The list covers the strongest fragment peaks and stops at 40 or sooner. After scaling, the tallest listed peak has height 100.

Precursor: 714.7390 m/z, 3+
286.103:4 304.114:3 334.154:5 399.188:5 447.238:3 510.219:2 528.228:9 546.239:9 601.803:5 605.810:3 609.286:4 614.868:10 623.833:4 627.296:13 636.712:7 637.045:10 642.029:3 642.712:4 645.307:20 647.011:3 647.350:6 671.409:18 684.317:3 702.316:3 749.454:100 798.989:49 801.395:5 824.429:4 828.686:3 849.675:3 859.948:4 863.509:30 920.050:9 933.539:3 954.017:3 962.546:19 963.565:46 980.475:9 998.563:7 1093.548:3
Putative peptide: SESLEVGVIPIDAVFTPLKK
Confidence in the match: 90%
Not ruled out: none in contention
Mods: none
Theoretical neutral mass: 2141.1984 Da
Precursor error: -1.5 ppm
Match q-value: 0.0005
Measured neutral mass: 2141.195 Da
Residues the ladder does not order: S1-E2, G7-V8, P10-K20
Fragment ions: {"y14²⁺": 749.45, "y15²⁺": 798.99, "y18²⁺": 963.57, "y16²⁺": 863.51, "b6": 645.31, "y12²⁺": 671.41, "b6-H2O": 627.30, "y11²⁺": 614.87, "y17²⁺": 920.05, "b5": 546.24, "b5-H2O": 528.23, "b8": 801.40, "b4-H2O": 399.19, "b3-H2O": 286.10, "y18³⁺": 642.71, "b7-H2O": 684.32, "b3": 304.11}

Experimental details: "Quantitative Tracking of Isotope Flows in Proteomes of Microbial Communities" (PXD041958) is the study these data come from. Conditions of this sample: organism: acid mine drainage microbial community; material: biofilm; time: time point 0; setting: laboratory bioreactor, 40 °C, aerobic. Peptides were generated by digestion with trypsin. Instrument used: LTQ Orbitrap Velos. Fragmentation used: CID.